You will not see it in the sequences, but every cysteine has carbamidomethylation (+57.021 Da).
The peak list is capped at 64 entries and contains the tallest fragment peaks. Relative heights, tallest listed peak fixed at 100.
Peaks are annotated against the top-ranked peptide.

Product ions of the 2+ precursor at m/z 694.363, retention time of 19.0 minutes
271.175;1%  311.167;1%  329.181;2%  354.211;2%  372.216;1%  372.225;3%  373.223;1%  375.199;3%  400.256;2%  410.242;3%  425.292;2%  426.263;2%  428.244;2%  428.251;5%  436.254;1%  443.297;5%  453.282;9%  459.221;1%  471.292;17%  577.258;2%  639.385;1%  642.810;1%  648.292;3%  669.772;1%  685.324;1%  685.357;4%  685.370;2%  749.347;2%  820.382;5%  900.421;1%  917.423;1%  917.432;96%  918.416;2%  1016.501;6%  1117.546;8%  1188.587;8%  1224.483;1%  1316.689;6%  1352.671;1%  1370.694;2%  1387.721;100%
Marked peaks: 375.20: y3, 577.26: y5, 648.29: y6, 749.35: y7, 820.38: y8, 917.43: y9, 459.22: y9 2+, 1016.50: y10, 1117.55: y11, 1188.59: y12, 1316.69: y13, 271.18: b3, 372.23: b4, 471.29: b5, 639.39: b7, 900.42: y9-NH3, 354.21: b4-H2O, 453.28: b5-H2O, 443.30: a5, 685.36: precursor-H2O 2+, 1387.72: precursor, 400.26: internal-KATV
Top candidate: AKATVPATASDAER
Reliability: 0.99
Formula: C57H98N18O22
Bond coverage: 10 of 13
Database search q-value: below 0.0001
Precursor neutral mass: 1386.711 Da

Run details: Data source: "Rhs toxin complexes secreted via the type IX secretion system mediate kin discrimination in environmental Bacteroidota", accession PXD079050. The sample is from Chryseobacterium nematophagum. The sample: material: culture supernatant (secreted proteins); genotype: wild type; time: overnight culture; extract: TCA precipitation. The protein sample was treated with trypsin for digestion. Which instrument? timsTOF HT.